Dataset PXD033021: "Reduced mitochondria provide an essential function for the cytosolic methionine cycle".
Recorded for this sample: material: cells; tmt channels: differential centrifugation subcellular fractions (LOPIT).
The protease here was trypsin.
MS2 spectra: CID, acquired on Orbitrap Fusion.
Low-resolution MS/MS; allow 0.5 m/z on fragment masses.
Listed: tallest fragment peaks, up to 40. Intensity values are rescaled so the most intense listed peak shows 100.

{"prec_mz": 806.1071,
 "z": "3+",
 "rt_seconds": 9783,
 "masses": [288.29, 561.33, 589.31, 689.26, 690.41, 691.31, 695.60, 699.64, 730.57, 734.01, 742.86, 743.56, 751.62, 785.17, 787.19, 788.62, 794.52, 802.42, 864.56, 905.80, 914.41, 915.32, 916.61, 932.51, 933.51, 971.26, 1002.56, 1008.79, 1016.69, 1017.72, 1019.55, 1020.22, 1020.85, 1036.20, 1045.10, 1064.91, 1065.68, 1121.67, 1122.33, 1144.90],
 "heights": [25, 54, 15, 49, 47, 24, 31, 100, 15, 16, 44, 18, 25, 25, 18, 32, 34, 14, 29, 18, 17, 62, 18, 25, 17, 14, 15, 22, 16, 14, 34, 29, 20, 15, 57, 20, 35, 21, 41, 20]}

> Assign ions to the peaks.
y2 +IR 288.29, y4 +C(+57.02)L 561.33, y5 +Q 689.26, y6 +L 802.42, y8 +TI 1016.69, y12^2+ 699.64, y13^2+ +S 742.86, y18^2+ 971.26, b5 589.31, b9 932.51, b10 +S 1019.55, b15^2+ 751.62, b19^2+ 1008.79, b21^2+ +LI 1121.67, y13-18^2+ 734.01, b10-17 1002.56, y17^2+ or b9-18 914.41, b9 M+1 933.51

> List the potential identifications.
NTIFLTNGASPGVQTILQC(+57.02)LIR
Certainty: 0.99

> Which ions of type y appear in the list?
y2, y4, y5, y6, y8, y12, y13 and y18.

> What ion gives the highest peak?
m/z 699.64 represents y12^2+, namely the last 12 residues (PGVQTILQCLIR), charge 2+.

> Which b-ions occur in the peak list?
b5, b9, b10, b15, b19 and b21.